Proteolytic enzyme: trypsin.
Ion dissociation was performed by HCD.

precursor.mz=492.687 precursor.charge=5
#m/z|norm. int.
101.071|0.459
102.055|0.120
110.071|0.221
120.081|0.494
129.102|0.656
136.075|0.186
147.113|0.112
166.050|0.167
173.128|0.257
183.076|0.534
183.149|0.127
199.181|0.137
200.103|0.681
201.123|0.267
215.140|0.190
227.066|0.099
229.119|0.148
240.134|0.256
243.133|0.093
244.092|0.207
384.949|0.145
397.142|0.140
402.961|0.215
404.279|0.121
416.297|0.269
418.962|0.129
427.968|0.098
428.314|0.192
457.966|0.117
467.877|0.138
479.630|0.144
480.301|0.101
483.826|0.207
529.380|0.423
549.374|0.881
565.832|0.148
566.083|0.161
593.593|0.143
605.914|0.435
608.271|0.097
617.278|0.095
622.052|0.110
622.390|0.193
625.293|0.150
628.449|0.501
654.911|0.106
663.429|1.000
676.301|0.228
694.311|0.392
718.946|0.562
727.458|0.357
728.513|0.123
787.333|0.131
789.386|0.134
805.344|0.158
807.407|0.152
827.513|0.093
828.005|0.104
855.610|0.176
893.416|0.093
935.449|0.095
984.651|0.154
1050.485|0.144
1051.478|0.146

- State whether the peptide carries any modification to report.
  No, there is none to report.

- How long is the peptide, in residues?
  Residue count: 22.

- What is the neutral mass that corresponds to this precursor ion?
  The neutral mass is 2458.399 Da, from (m/z − 1.00728) × 5.

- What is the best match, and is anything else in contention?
  AQDGSHPLSLQDLIEKVVILRK - 99%

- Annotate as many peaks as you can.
  101.07	Imm-Q
102.06	Imm-E
110.07	Imm-H
129.10	y1-H2O
147.11	y1
173.13	int LS-CO
183.08	b2-NH3
200.10	b2
201.12	int LS
215.14	int IE-CO
229.12	int DL
243.13	int IE
244.09	int QD
404.28	y10³⁺
416.30	y3
428.31	y7²⁺
483.83	y8-H2O²⁺
529.38	y4
549.37	y9²⁺
605.91	y10²⁺
622.05	y16³⁺
622.39	y16³⁺ iso1
625.29	b12²⁺
628.45	y5
654.91	y11-NH3²⁺
663.43	y11²⁺
718.95	y12-NH3²⁺
727.46	y12²⁺
827.51	y14²⁺
855.61	y7
893.42	b9
984.65	y8

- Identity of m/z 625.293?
  At m/z 625.293 the ion is b12²⁺, which denotes the first 12 residues (AQDGSHPLSLQD), charge 2+.

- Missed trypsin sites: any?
  n = 2; after K16 and R21.

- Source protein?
  Protein transport protein Sec31A (SEC31A, O94979), residues 708 to 729.

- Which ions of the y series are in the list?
  y1, y3, y4, y5, y7, y8, y9, y10, y11, y12, y14 and y16.